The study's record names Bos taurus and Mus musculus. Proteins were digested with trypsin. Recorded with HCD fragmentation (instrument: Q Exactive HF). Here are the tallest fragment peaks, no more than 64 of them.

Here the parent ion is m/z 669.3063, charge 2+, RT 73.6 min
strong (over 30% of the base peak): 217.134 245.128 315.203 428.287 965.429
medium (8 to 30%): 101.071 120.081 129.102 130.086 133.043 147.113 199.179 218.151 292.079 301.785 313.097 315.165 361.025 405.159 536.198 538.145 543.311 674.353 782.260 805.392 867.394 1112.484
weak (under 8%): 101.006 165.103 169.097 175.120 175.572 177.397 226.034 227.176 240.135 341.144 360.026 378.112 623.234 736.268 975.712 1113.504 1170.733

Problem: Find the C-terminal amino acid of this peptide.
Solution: Lysine (K)

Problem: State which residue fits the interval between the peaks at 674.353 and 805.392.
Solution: The gap comes to 131.039. The residue that fits is methionine (M), residue mass 131.040.

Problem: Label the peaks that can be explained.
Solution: 147.113: y1 | 218.151: y2 | 315.203: y3 | 428.287: y4 | 543.311: y5 | 674.353: y6 | 805.392: y7 | 965.429: y8 | 1112.484: y9 | 129.102: y1-18 | 130.086: y1-17 | 101.071: a2 | 169.097: internal AP | 217.134: internal PF-28 | 245.128: internal PF | 292.079: internal C(+57.02)M | 378.112: internal MMD | 405.159: internal PFC(+57.02) | 536.198: internal PFC(+57.02)M | 538.145: internal C(+57.02)MMD | 120.081: immonium F | 133.043: immonium C(cam)

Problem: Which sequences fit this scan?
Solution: GAPFC(+57.02)MMDLPAK
Probability correct: 99%

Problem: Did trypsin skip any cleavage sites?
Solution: Zero.

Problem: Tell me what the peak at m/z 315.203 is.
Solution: Assignment for m/z 315.203: y3, i.e. the last 3 residues (PAK), charge 1+.

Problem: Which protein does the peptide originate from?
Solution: Retinal guanylyl cyclase 2 (Gucy2f, Q5SDA5, Mus musculus), residues 747 to 758.

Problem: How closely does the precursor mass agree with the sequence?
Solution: Calculated m/z: 669.3062; error: +0.2 ppm.